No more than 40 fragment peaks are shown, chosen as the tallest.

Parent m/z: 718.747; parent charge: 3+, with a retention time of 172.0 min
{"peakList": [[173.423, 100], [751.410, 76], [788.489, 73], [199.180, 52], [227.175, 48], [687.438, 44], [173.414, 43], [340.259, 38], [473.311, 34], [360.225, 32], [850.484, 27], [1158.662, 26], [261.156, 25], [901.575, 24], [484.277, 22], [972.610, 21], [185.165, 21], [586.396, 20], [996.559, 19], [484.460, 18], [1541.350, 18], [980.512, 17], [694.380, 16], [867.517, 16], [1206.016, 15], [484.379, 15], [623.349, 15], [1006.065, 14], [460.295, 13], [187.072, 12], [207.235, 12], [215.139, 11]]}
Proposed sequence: LLIIAEDVEGEALTTLIVNK, probability 0.99
Modifications: none | Elemental formula: C97H168N22O32 | Monoisotopic mass: 2153.2195 Da | Intensity explained: 61% | Backbone bonds with an ion: 13 of 19 | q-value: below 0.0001
Explained peaks: 187.072 EG internal; 199.180 a2; 215.139 LT internal; 227.175 b2; 261.156 y2; 340.259 b3; 360.225 y3; 473.311 y4; 586.396 y5; 687.438 y6; 751.410 y14 2+; 788.489 y7; 867.517 b8; 901.575 y8; 972.610 y9; 996.559 b9; 1158.662 y11

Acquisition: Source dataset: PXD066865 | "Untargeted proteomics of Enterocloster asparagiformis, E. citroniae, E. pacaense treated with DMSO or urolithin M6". The sample: material: cell lysate; treatment: vehicle (DMSO); time: 4 h. The proteins were cleaved with trypsin. Acquisition instrument: Orbitrap Fusion.